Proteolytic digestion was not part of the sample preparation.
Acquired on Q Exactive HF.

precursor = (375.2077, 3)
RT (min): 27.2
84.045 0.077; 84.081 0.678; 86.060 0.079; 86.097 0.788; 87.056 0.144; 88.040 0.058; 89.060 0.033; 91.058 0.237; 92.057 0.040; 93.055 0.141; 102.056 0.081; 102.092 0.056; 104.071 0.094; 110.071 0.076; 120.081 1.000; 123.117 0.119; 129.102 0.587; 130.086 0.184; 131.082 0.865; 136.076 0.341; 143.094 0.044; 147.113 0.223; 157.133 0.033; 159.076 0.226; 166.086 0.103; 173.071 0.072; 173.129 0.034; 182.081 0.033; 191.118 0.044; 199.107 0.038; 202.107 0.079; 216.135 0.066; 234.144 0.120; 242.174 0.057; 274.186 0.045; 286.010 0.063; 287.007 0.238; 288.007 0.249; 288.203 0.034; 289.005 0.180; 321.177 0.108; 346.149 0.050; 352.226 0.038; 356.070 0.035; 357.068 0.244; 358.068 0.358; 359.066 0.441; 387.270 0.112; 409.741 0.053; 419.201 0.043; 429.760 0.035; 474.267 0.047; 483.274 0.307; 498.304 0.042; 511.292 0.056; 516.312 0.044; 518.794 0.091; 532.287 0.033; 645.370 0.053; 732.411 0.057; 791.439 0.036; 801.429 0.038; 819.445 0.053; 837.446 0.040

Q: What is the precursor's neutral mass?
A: 1122.601 Da [(m/z − 1.00728) × 3].

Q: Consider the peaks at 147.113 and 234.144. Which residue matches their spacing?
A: The residue matching the gap of 87.031 is serine (S), residue mass 87.032.

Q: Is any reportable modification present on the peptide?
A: No modification to report.

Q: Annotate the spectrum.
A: [(147.113, "y1 +K"), (234.144, "y2 +S"), (321.177, "y3 +S"), (352.226, "y6^2 +RIL"), (409.741, "y7^2 +D"), (483.274, "y8^2 +F"), (518.794, "y9^2 +A"), (159.076, "b2 +SA"), (129.102, "y1-H2O"), (130.086, "y1-NH3"), (216.135, "y2-H2O"), (474.267, "y8-H2O^2"), (131.082, "a2"), (419.201, "internal FDR"), (498.304, "internal DRIL"), (532.287, "internal FDRI"), (84.081, "imm K-NH3"), (86.097, "imm L/I"), (88.040, "imm D"), (120.081, "imm F")]

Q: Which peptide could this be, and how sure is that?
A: SAFDRILSSK (99%)

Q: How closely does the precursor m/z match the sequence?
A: The computed m/z is 375.2084; the error is therefore -1.8 ppm.

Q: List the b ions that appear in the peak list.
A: b2.

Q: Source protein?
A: ATP-dependent 6-phosphofructokinase, liver type (PFKL, P17858), residues 306 to 315.